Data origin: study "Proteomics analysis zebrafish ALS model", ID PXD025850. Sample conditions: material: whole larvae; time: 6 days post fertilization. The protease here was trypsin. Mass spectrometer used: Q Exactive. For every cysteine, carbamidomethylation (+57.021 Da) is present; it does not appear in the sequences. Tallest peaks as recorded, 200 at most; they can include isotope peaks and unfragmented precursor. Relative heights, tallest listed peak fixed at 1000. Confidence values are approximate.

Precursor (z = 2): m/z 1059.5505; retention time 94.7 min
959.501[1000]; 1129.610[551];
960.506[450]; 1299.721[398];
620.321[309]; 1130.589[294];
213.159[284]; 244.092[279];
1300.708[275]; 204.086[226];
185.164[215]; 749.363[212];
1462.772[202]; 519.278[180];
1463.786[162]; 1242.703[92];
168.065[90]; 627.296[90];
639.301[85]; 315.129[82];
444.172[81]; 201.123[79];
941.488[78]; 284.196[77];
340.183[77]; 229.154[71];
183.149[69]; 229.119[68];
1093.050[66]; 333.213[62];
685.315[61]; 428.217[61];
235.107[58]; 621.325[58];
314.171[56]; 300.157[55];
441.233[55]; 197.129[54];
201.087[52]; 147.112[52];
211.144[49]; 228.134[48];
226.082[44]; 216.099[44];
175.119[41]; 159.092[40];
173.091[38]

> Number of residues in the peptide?
Number of residues: 20.

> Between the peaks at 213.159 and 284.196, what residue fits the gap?
Observed 71.037, residue mass 71.037, matched to alanine (A).

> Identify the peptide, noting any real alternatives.
VLAENEYGIGLPIETGESVK, probability 0.99

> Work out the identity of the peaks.
y1: 147.112
int(AE-CO): 173.091
int(LP-CO): 183.149
a2: 185.164
int(AE): 201.087
int(LP): 211.144
b2: 213.159
int(EN-CO): 216.099
int(EN-H2O): 226.082
int(GIG): 228.134
y2-NH3: 229.154
int(EN): 244.092
b3: 284.196
int(LAE): 314.171
int(AEN): 315.129
y3: 333.213
int(PIE): 340.183
int(PIET): 441.233
int(AENE): 444.172
y5: 519.278
y6: 620.321
y6 iso1: 621.325
int(PIETGE): 627.296
b6-NH3: 639.301
y7: 749.363
y9-H2O: 941.488
y9: 959.501
y9 iso1: 960.506
y11: 1129.610
y12: 1242.703
y13: 1299.721
y14: 1462.772
y14 iso1: 1463.786

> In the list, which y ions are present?
y1, y3, y5, y6, y7, y9, y11, y12, y13 and y14.

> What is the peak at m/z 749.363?
That peak, m/z 749.363, is y7: the last 7 residues (ETGESVK), charge 1+.

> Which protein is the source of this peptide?
Titin isoform X1 (ttn.1, A0AC58GHJ4), residues 16350 to 16369.